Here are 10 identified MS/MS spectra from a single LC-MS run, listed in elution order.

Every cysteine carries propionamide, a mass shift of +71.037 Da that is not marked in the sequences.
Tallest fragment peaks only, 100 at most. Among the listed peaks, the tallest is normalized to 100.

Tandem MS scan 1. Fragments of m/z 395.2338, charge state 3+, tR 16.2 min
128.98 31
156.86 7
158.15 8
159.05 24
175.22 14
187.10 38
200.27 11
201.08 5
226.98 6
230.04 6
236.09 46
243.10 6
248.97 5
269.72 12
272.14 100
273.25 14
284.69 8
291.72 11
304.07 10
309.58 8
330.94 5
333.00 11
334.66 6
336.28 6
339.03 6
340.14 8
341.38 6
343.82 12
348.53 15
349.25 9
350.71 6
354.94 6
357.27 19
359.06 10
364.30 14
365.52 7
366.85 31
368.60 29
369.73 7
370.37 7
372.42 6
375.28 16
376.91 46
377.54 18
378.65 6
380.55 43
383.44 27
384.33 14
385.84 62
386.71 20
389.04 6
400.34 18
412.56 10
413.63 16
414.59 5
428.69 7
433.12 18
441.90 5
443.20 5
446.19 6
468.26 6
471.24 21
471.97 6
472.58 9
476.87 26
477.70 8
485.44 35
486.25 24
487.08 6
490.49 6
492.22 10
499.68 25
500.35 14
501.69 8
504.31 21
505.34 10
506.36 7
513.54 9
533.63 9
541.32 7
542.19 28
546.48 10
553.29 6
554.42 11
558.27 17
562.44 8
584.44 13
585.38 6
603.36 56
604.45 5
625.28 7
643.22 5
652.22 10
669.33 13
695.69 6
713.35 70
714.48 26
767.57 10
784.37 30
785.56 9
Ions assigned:
| m/z | ion |
|---|---|
| 175.22 | y1 |
| 272.14 | y2 |
| 400.34 | y3 |
| 471.24 | y4 |
| 485.44 | y8^2 |
| 713.35 | b6 |
| 357.27 | b6^2 |
| 784.37 | b7 |
| 187.10 | a2 |
| 236.09 | y4^2 or b4^2 |
| 714.48 | b6 isotope |
| 785.56 | b7 isotope |
Top hit: TLRVNEAKPR
Assignment confidence: 99%
Bond coverage: 5 of 9

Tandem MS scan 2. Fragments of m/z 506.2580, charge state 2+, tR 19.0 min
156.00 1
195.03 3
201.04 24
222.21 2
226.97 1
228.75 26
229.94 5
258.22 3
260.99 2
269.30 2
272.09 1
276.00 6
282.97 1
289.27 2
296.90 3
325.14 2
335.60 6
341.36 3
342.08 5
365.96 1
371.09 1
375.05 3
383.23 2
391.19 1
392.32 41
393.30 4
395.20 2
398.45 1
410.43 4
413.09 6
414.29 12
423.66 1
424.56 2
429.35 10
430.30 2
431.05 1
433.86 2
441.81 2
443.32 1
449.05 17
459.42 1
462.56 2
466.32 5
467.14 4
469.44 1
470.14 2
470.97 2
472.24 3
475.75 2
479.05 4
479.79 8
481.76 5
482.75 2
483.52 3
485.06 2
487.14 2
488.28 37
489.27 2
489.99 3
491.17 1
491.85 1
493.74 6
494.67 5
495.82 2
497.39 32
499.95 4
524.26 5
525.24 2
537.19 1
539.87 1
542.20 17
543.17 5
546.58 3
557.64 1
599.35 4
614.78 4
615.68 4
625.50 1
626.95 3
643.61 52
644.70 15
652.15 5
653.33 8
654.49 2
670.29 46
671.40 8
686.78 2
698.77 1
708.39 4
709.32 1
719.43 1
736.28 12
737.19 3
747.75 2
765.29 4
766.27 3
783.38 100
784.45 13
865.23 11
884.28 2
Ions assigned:
| m/z | ion |
|---|---|
| 276.00 | y2 |
| 413.09 | y3 |
| 542.20 | y4 |
| 670.29 | y5 |
| 783.38 | y6 |
| 392.32 | y6^2 |
| 449.05 | y7^2 |
| 228.75 | b2 |
| 342.08 | b3 |
| 599.35 | b5 |
| 736.28 | b6 |
| 865.23 | b7 |
| 395.20 | y3-18 |
| 652.15 | y5-18 |
| 653.33 | y5-17 |
| 765.29 | y6-18 |
| 201.04 | a2 |
| 497.39 | precursor-18^2 |
| 543.17 | y4 isotope |
| 654.49 | y5-17 isotope |
| 671.40 | y5 isotope |
| 737.19 | b6 isotope |
| 784.45 | y6 isotope |
Top hit: DILQEHEK
Assignment confidence: 99%
Bond coverage: 7 of 7

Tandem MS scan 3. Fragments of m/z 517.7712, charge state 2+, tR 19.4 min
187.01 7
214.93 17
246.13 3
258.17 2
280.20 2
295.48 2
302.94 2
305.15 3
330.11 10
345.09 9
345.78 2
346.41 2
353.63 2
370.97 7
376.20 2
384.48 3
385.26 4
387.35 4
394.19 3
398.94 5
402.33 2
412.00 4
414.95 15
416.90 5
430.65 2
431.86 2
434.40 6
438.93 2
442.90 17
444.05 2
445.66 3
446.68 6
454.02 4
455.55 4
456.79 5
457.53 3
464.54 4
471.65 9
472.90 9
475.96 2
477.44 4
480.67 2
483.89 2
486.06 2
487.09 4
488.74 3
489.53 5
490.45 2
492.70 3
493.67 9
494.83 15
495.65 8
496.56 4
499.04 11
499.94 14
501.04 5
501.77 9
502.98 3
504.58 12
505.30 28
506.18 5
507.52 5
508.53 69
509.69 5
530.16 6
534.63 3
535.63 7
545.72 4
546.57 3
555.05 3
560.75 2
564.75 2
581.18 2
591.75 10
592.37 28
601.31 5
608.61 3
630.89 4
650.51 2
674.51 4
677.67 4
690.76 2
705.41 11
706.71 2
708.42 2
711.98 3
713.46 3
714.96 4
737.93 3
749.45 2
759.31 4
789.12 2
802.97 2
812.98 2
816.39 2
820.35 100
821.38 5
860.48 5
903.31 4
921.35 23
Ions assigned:
| m/z | ion |
|---|---|
| 305.15 | y3 |
| 505.30 | y5 |
| 592.37 | y6 |
| 705.41 | y7 |
| 820.35 | y8 |
| 921.35 | y9 |
| 214.93 | b2 |
| 330.11 | b3 |
| 530.16 | b5 |
| 601.31 | b6 |
| 508.53 | precursor-18^2 |
| 506.18 | y5 isotope |
| 821.38 | y8 isotope |
Top hit: ITDISAETGK
Assignment confidence: 99%
Bond coverage: 7 of 9

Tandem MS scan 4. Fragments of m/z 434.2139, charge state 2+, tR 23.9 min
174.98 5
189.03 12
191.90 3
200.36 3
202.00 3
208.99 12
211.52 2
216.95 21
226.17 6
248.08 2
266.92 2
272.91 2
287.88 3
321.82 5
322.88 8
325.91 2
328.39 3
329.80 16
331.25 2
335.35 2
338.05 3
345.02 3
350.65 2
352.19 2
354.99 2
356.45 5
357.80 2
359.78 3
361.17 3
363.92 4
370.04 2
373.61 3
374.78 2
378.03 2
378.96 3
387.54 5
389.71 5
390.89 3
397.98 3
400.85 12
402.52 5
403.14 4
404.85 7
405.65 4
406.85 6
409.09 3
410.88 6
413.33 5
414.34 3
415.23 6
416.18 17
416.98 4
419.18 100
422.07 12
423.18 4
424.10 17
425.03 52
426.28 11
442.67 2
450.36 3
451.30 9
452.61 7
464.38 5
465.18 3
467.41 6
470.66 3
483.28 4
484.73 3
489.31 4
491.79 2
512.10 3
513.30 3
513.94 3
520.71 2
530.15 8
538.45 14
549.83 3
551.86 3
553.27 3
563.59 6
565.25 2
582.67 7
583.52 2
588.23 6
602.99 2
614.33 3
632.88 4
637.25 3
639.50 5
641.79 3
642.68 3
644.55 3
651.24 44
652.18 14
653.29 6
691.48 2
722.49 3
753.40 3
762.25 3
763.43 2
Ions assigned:
| m/z | ion |
|---|---|
| 174.98 | y1 |
| 338.05 | y2 |
| 651.24 | y5 |
| 216.95 | b2 |
| 329.80 | b3 |
| 530.15 | b5 |
| 189.03 | a2 |
| 425.03 | precursor-18^2 |
| 652.18 | y5 isotope |
Top hit: SELAEYR
Assignment confidence: 99%
Bond coverage: 4 of 6

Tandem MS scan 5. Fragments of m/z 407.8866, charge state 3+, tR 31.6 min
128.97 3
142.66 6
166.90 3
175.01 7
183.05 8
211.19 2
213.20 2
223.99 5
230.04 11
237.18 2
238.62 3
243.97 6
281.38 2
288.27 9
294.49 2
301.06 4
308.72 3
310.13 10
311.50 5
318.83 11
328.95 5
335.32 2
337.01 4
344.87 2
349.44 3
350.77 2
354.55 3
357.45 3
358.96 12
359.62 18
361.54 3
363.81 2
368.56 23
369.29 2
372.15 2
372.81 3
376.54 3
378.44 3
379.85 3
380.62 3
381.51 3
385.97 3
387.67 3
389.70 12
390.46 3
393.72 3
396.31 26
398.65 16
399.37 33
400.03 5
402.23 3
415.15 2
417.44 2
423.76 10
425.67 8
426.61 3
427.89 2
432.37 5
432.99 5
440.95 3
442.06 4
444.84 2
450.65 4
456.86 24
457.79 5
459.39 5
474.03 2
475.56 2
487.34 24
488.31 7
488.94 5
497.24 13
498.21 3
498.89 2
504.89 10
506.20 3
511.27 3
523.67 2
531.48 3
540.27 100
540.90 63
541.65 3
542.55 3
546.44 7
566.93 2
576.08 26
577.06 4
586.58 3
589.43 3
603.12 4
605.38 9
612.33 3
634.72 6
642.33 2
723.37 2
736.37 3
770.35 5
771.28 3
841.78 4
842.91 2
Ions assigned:
| m/z | ion |
|---|---|
| 310.13 | y2 |
| 504.89 | y9^2 |
| 540.27 | y10^2 |
| 576.08 | y11^2 |
| 612.33 | b7 |
| 399.37 | b9^2 |
| 456.86 | b10^2 |
Top hit: AAADAVIKGDYK
Assignment confidence: 98%
Bond coverage: 6 of 11

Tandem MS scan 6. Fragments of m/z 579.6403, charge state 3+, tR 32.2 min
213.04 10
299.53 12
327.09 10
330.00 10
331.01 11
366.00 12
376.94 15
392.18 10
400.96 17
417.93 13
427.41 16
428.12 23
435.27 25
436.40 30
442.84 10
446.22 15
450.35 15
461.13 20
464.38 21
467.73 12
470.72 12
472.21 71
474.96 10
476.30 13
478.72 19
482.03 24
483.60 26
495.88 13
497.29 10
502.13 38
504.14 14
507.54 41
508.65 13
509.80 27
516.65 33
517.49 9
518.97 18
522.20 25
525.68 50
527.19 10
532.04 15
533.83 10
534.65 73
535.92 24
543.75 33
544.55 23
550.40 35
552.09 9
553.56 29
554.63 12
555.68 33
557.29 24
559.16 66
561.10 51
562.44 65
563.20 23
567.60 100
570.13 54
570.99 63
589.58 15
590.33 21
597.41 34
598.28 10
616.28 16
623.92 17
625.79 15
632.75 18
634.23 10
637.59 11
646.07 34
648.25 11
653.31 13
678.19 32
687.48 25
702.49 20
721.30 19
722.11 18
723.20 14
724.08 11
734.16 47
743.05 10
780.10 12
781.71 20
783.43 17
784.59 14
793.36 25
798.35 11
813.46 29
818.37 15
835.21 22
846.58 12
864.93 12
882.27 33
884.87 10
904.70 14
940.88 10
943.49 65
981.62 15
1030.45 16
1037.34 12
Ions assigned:
| m/z | ion |
|---|---|
| 446.22 | y4 |
| 559.16 | y5 |
| 502.13 | y9^2 |
| 734.16 | b7 |
| 835.21 | b8 |
| 525.68 | b10^2 |
| 646.07 | b12^2 |
| 781.71 | b15^2 |
Top hit: AVQHGQLTSQQIEAAR
Assignment confidence: 98%
Bond coverage: 6 of 15

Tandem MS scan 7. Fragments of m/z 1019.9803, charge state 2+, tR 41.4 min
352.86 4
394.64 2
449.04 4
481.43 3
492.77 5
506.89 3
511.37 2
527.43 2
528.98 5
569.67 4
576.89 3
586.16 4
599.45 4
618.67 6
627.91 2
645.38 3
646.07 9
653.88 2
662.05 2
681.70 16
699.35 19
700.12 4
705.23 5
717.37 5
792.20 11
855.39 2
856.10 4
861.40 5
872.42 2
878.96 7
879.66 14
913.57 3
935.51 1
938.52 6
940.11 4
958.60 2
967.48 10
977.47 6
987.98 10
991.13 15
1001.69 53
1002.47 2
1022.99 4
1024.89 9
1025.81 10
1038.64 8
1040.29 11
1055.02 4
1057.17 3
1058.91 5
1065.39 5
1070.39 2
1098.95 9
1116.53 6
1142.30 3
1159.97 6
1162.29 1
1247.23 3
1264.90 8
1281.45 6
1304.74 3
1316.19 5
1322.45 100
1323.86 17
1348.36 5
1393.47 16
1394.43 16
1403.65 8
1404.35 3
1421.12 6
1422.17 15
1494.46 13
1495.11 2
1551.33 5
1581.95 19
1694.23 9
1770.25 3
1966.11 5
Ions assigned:
| m/z | ion |
|---|---|
| 705.23 | y6 |
| 792.20 | y7 |
| 1322.45 | y12 |
| 1393.47 | y13 |
| 1494.46 | y14 |
| 646.07 | b7 |
| 717.37 | b8 |
| 1247.23 | b13 |
| 967.48 | y19-18^2 |
| 699.35 | b8-18 |
| 1142.30 | b12-18 |
| 1394.43 | y13 isotope |
Top hit: SGAIESTAPACTSSSPCSLK
Assignment confidence: 90%
Bond coverage: 5 of 19

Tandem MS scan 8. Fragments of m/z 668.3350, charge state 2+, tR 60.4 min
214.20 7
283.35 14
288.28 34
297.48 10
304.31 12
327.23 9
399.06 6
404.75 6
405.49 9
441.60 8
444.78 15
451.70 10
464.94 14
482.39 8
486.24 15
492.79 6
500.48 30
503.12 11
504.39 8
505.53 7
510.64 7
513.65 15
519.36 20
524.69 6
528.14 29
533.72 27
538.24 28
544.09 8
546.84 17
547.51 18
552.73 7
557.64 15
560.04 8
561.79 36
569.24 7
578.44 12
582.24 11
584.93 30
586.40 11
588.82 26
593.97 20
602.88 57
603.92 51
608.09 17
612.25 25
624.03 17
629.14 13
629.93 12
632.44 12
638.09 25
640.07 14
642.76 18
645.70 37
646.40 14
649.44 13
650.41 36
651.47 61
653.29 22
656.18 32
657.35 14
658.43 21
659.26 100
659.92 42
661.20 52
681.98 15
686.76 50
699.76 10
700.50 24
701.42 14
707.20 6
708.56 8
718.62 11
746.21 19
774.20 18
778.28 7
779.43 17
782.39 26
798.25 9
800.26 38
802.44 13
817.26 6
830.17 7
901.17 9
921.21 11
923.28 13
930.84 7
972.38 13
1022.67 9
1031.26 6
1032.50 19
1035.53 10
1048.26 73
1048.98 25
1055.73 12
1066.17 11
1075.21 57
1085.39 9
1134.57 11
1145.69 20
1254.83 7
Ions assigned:
| m/z | ion |
|---|---|
| 304.31 | y2 |
| 519.36 | y4 |
| 661.20 | y6 |
| 1035.53 | y9 |
| 1134.57 | y10 |
| 746.21 | b7 |
| 817.26 | b8 |
| 1032.50 | b10 |
| 544.09 | b5-18 |
| 659.26 | precursor-18^2 |
Top hit: SNVNFLAANTER
Assignment confidence: 99%
Bond coverage: 6 of 11

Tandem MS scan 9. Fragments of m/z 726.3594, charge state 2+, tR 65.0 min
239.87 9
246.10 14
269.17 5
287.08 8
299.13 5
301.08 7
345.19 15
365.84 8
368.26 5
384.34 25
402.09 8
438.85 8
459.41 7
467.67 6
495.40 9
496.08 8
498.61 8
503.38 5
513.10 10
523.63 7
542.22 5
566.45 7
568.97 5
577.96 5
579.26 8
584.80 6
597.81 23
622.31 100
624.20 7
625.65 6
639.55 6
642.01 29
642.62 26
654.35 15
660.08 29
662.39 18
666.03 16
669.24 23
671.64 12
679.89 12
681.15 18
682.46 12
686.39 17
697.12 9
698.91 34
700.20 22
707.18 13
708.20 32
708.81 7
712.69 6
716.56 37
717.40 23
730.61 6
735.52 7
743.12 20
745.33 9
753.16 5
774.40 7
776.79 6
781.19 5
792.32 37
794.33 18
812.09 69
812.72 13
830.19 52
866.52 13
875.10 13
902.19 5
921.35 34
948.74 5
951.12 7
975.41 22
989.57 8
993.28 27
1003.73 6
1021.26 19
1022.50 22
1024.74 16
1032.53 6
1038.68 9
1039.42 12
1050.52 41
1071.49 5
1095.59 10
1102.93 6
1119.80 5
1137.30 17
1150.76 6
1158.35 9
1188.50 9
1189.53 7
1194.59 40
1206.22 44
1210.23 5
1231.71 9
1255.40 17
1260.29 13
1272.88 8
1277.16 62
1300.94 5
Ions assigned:
| m/z | ion |
|---|---|
| 246.10 | y2 |
| 345.19 | y3 |
| 622.31 | y5 |
| 792.32 | y7 |
| 921.35 | y8 |
| 1050.52 | y9 |
| 1137.30 | y10 |
| 1194.59 | y11 |
| 597.81 | y11^2 |
| 654.35 | y12^2 |
| 402.09 | b5 |
| 660.08 | b7 |
| 830.19 | b9 |
| 993.28 | b10 |
| 1206.22 | b12 |
| 1032.53 | y9-18 |
| 513.10 | b6-18 |
| 975.41 | b10-18 |
| 1188.50 | b12-18 |
| 287.08 | a4 |
Top hit: GSLGSEEGIYNVAR
Assignment confidence: 99%
Bond coverage: 10 of 13

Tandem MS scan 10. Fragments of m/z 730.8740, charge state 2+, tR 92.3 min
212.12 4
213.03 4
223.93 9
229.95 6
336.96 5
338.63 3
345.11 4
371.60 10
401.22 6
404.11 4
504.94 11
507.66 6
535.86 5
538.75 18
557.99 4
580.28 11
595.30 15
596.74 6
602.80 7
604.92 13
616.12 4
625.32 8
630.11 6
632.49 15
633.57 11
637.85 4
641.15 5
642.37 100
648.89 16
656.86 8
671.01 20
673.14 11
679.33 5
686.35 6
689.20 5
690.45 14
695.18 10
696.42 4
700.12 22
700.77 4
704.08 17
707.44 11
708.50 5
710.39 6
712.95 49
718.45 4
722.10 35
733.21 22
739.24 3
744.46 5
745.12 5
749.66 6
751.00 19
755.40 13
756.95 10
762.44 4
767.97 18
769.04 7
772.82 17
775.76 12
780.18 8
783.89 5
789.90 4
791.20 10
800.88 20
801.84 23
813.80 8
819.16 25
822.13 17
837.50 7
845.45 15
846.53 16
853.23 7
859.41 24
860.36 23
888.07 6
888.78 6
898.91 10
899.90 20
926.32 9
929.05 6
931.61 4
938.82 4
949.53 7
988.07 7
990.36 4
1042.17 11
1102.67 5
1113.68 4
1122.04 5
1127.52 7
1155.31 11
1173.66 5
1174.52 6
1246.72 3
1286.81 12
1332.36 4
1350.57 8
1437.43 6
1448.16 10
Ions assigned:
| m/z | ion |
|---|---|
| 401.22 | y3 |
| 642.37 | y6 |
| 755.40 | y7 |
| 1102.67 | y10 |
| 819.16 | b7 |
| 1173.66 | b11 |
| 1286.81 | b12 |
| 625.32 | y6-17 |
| 212.12 | b2-18 |
| 689.20 | b6-17 |
| 722.10 | precursor-18^2 |
Top hit: QTEDTMIPSGILR
Assignment confidence: 99%
Bond coverage: 6 of 12

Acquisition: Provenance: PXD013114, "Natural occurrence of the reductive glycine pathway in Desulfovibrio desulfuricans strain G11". The sample originates from Desulfovibrio falkowii. Cell pellets sonicated; 10 µg protein on C18 Empore stage-tip, DTT reduction, alkylation, on-tip trypsin digestion; nanoLC (Magic C18AQ) with LTQ-Orbitrap XL, label-free. Enzymatic digestion was performed using trypsin. Fragmentation used: CID. Expect fragment mass errors of up to 0.5 m/z.